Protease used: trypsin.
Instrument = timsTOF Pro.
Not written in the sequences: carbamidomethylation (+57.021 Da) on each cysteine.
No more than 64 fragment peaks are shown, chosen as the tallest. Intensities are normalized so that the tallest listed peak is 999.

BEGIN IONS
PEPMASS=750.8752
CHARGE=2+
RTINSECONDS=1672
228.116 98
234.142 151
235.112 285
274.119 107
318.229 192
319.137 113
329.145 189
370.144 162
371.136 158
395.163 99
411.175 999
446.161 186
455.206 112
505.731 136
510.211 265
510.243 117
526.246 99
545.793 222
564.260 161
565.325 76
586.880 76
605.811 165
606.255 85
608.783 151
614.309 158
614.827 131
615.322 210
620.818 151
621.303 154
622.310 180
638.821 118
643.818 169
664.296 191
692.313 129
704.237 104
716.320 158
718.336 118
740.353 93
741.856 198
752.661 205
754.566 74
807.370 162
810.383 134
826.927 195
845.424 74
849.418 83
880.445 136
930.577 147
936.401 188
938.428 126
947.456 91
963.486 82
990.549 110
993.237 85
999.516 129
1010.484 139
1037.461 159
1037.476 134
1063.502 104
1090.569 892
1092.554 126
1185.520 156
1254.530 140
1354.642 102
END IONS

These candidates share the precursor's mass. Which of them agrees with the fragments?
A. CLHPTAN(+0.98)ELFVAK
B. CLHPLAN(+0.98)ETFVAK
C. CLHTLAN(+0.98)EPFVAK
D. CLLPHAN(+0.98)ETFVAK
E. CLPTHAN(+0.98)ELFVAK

Answer B: CLHPLAN(+0.98)ETFVAK. Compare the matched b and y ions: 6 for A, 9 for B, 6 for C, 6 for D and 3 for E.

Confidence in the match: 0.95
Matched peaks: 274.12 = b2 | 411.18 = b3 | 510.24 = b9-H2O++ | 526.25 = PLAN(+0.98)E internal | 545.79 = y10++ | 565.33 = y5 | 605.81 = y11-NH3++ | 614.31 = y11++ | 621.30 = b5 | 741.86 = precursor-H2O++ | 807.37 = b7 | 880.45 = y8 | 936.40 = b8 | 1037.48 = b9 | 1090.57 = y10 | 1354.64 = b12